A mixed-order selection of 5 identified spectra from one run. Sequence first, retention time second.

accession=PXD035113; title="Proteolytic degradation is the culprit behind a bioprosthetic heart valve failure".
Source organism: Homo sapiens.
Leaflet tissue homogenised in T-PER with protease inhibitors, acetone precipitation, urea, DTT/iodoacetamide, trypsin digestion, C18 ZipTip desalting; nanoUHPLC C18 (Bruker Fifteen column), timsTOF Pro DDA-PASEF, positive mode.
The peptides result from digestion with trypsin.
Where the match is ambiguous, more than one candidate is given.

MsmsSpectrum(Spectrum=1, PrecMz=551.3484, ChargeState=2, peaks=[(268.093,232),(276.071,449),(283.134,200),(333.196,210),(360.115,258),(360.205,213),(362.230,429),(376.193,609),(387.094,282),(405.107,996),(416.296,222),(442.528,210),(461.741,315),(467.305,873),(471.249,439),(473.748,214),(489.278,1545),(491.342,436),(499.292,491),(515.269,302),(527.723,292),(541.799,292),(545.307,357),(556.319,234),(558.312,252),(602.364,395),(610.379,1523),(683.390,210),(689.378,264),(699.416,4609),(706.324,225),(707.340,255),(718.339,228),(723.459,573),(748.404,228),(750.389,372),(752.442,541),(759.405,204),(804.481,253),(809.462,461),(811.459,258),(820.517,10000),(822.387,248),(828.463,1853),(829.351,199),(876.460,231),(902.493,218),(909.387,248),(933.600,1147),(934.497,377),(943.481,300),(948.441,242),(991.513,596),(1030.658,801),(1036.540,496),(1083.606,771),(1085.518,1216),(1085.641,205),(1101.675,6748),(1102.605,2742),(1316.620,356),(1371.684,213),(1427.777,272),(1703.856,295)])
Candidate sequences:
- APLPLGHIKR | 99%
Peaks accounted for: y(6)²⁺ (362.230) | y(3) (416.296) | y(8)²⁺ (467.305) | y(5) (610.379) | y(6) (723.459) | y(7) (820.517) | y(8) (933.600) | y(9) (1030.658)
Likely interfering peptide: C(+57.02)DEPILSNR, charge 2, m/z 552.26; its peaks: y(3) (376.193) | b(3) (405.107) | y(4) (489.278) | y(5) (602.364) | y(6) (699.416) | y(7) (828.463) | y(8) (943.481)
Retention time: 13.1 min

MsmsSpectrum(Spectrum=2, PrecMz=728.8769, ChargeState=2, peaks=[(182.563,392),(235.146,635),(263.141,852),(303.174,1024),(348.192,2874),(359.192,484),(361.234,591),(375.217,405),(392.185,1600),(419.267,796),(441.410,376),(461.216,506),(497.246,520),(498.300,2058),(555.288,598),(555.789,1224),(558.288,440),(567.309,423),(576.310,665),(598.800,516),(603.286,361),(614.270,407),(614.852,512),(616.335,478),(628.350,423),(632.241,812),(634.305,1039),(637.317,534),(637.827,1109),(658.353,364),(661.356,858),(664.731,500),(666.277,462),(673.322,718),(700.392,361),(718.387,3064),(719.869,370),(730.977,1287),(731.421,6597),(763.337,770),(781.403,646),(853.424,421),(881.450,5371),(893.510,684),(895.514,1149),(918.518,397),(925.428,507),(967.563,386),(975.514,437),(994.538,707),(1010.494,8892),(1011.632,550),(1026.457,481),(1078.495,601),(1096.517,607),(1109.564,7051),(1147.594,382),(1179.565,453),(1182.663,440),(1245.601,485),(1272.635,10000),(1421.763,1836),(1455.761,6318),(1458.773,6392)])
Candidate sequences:
- AIYVEYGYHITK | 99%
Peaks accounted for: internal-YV-CO (235.146) | internal-YV (263.141) | b(3) (348.192) | internal-YVE (392.185) | y(8)-NH3²⁺ (497.246) | y(4) (498.300) | y(9)²⁺ (555.288) | b(5)-H2O (558.288) | b(5) (576.310) | y(5) (661.356) | y(6) (718.387) | p-H2O²⁺ (719.869) | y(7) (881.450) | y(8) (1010.494) | b(9)-H2O (1078.495) | b(9) (1096.517) | y(9) (1109.564) | y(10) (1272.635)
Retention time: 21.2 min

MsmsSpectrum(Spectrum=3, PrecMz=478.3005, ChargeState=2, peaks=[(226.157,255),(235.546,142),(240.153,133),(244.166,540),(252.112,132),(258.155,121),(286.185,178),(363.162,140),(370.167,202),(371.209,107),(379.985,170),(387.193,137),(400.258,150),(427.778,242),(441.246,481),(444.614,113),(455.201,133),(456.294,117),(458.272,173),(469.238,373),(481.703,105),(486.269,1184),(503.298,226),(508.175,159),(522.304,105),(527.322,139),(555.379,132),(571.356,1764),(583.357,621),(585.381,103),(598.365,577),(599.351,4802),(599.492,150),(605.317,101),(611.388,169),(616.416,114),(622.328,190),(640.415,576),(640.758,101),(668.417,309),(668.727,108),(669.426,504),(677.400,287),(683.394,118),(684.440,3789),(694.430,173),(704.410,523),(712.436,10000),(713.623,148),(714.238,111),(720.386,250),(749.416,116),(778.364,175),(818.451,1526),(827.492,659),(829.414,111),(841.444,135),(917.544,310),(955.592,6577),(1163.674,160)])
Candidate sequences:
- TREVLLPK | 98%
Peaks accounted for: y(2)-H2O (226.157) | y(2) (244.166) | b(2) (258.155) | b(3)-NH3 (370.167) | b(3) (387.193) | y(7)²⁺ (427.778) | a(4) (458.272) | b(4)-NH3 (469.238) | b(4) (486.269) | a(5) (571.356) | b(5) (599.351) | a(6) (684.440) | b(6)-H2O (694.430) | b(6) (712.436) | p (955.592)
Retention time: 12.0 min

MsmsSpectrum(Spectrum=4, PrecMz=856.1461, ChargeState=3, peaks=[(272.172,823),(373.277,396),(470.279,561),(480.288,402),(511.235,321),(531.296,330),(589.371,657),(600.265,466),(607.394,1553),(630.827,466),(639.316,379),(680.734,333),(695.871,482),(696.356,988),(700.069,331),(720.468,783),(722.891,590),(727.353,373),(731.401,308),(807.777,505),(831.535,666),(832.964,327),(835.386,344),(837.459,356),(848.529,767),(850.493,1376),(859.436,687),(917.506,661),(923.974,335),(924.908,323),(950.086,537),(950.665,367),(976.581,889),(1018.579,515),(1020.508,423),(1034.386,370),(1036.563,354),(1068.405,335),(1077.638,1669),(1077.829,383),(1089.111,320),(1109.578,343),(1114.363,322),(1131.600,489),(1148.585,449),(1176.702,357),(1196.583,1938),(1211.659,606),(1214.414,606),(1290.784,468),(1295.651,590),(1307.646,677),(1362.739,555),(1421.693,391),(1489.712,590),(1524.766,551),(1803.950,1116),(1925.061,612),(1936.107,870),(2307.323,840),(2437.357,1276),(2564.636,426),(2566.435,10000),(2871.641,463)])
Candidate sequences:
- KDSLSVNEFKELVTQQLPHLLK | 99%
Peaks accounted for: y(3) (373.277) | y(8)-NH3²⁺ (480.288) | y(5) (607.394) | b(11)²⁺ (639.316) | b(12)²⁺ (695.871) | y(6) (720.468) | b(7)-NH3 (727.353) | y(7) (848.529) | b(16)²⁺ (923.974) | y(8) (976.581) | y(17)²⁺ (1018.579) | b(9) (1020.508) | y(9) (1077.638) | b(10) (1148.585) | y(10) (1176.702)
Retention time: 39.5 min

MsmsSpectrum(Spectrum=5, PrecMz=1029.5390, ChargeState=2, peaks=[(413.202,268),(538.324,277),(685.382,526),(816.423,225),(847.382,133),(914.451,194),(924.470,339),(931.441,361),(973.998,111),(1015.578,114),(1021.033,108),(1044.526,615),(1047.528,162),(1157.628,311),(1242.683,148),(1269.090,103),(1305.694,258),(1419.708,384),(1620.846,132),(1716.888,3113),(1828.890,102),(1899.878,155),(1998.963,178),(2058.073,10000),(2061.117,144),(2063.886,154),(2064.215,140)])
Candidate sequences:
- LVEPVTDFLLDMPYHIR | 99%
Peaks accounted for: internal-PVTD (413.202) | b(5) (538.324) | y(5) (685.382) | y(6) (816.423) | y(15)-H2O²⁺ (914.451) | y(7) (931.441) | p-NH3²⁺ (1021.033) | y(8) (1044.526) | y(9) (1157.628) | b(11) (1242.683) | y(11) (1419.708) | y(14) (1716.888) | y(15)-NH3 (1828.890) | p (2058.073)
Retention time: 43.3 min